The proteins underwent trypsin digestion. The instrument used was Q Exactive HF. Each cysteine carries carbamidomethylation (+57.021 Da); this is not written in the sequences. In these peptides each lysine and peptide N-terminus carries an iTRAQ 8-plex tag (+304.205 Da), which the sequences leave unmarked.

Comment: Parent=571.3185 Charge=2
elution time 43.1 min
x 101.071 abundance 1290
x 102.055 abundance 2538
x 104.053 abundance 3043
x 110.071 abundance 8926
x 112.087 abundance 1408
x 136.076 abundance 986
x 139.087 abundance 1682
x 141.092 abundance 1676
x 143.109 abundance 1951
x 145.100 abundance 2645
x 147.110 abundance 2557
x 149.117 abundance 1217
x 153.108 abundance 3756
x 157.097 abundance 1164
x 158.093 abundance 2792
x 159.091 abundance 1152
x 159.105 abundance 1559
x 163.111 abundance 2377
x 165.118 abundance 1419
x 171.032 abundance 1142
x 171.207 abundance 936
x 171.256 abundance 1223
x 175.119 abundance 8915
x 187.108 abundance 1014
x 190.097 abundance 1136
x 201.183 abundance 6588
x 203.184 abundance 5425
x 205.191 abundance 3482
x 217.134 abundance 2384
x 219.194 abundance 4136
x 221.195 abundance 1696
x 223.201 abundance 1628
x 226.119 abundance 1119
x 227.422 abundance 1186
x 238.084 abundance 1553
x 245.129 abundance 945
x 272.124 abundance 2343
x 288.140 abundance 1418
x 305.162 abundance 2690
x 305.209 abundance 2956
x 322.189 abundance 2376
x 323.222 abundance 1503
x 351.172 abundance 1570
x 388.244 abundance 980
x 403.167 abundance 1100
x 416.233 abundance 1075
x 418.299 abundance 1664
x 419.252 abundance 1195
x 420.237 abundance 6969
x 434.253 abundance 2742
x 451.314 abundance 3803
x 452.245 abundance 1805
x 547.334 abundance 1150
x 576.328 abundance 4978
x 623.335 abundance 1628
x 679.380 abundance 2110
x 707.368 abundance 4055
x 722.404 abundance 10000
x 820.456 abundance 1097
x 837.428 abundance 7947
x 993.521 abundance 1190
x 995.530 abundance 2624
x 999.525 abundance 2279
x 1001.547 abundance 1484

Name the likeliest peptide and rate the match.
DVGMIFR (prob. 99%)

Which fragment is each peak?
immonium M at 104.05 | immonium R-NH3 at 112.09 | y_1-NH3+ at 158.09 | y_1+ at 175.12 | int. VGM at 288.14 | y_2-NH3+ at 305.16 | y_2+ at 322.19 | b_1+ at 420.24 | b_3+ at 576.33 | y_5+ at 623.34 | a_4+ at 679.38 | b_4+ at 707.37 | y_6+ at 722.40 | b_5+ at 820.46

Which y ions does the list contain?
y1, y2, y5 and y6.

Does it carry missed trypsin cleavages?
The peptide contains none.

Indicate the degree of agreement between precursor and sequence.
Calculated m/z 571.3207 implies an error of -3.8 ppm.

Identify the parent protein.
Rho guanine nucleotide exchange factor 11 (ARHGEF11, A0A8C2NI66), residues 1506 to 1512.